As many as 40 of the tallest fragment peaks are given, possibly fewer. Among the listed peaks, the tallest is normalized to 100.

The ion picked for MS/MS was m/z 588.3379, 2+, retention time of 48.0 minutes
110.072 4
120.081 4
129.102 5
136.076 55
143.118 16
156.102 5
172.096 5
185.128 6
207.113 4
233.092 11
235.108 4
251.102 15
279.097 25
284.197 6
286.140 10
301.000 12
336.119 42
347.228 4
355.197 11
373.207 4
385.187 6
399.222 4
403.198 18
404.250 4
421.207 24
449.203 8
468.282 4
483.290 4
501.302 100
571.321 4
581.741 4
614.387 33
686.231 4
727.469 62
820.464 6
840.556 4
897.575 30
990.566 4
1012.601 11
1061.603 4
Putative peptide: YDGIILPGK[Lactyl]K
Reliability: high, 90%
Elemental formula: C55H90N12O16; Neutral mass: 1174.661 Da
Explained peaks: 129.102 y1-H2O, 136.076 imm Y, 251.102 a2, 279.097 b2, 284.197 internal-GII, 286.140 internal-DGI, 336.119 b3, 347.228 y2, 355.197 internal-PGK[Lactyl], 399.222 internal-DGII, 404.250 y3, 421.207 a4, 449.203 b4, 468.282 internal-LPGK[Lactyl], 483.290 y4-H2O, 501.302 y4, 614.387 y5, 727.469 y6, 840.556 y7, 897.575 y8, 1012.601 y9

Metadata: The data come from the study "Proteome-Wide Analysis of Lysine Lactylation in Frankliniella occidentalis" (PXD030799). Biological source: Frankliniella sp. BIOUG14947-G11. The sample: material: whole insect; extract: anti-lactyllysine immunoaffinity enrichment. Proteolysis was carried out with trypsin. Run on Q Exactive HF, fragmented with HCD.